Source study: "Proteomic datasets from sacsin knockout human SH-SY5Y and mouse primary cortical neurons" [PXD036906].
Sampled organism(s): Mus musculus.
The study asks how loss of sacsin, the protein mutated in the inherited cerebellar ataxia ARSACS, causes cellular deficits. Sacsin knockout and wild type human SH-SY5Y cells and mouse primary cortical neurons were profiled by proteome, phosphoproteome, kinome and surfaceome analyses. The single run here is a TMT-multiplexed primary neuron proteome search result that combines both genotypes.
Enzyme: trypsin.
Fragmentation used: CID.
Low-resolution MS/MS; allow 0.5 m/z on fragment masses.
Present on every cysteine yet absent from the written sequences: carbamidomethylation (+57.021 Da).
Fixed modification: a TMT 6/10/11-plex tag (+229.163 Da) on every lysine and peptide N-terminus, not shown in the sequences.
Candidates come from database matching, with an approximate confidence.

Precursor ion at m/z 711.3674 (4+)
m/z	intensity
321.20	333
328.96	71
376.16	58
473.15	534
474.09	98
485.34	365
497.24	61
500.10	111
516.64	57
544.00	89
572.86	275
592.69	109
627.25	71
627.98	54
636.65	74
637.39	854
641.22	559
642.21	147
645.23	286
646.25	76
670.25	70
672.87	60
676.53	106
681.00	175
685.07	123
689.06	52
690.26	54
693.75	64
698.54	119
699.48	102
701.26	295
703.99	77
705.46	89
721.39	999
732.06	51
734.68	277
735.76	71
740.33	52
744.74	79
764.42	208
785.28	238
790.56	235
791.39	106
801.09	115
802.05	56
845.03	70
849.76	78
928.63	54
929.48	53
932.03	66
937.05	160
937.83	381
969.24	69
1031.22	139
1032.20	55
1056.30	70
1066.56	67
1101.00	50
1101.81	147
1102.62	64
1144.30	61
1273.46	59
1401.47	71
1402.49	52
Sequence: EPFELGELEQPNGGFPCAPAPK (confident)
Precursor mass error: -0.3 ppm
Explained intensity: 61%
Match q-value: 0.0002
Order taken from the database: E1-E4, L5-E7, N12-F15, P16-A18
Identified fragments:
mz,ion
376.16,y1
473.15,y2
544.00,y3
641.22,y4
321.20,y4++
969.24,y7
485.34,y7++
672.87,y11++
721.39,y12++
785.28,y13++
849.76,y14++
732.06,b4
1031.22,b7
1144.30,b8
572.86,b8++
1273.46,b9
637.39,b9++
1401.47,b10
701.26,b10++
937.83,b15++
1101.81,b18++
474.09,y2 iso1
642.21,y4 iso1
1032.20,b7 iso1
1402.49,b10 iso1